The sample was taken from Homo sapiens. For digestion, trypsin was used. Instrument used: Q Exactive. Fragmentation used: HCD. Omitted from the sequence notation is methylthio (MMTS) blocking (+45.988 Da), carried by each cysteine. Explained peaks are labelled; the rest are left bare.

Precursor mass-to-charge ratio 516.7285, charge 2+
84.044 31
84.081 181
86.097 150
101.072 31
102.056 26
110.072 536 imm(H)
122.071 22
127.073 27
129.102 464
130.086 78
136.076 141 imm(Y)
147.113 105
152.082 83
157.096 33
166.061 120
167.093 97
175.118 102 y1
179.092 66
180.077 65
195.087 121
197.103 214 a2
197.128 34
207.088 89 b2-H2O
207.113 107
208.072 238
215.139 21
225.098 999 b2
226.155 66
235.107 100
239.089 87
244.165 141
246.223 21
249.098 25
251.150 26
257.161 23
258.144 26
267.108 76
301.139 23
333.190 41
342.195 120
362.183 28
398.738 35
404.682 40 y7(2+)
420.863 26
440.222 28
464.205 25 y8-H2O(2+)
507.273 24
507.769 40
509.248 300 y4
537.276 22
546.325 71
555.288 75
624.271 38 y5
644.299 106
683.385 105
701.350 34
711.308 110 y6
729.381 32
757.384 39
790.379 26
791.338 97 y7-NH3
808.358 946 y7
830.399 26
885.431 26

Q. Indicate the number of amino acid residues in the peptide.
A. Residue count: 9.

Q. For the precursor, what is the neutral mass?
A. By the relation M = (m/z − 1.00728) × 2, M is 1031.442 Da.

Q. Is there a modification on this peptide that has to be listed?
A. Nope.

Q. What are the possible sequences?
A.
  SHPSDGYNR (prob. 99%)

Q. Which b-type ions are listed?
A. b2.

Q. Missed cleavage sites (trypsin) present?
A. None.

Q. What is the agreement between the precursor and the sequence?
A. The calculated m/z equals 516.7283; accordingly, the error equals +0.4 ppm.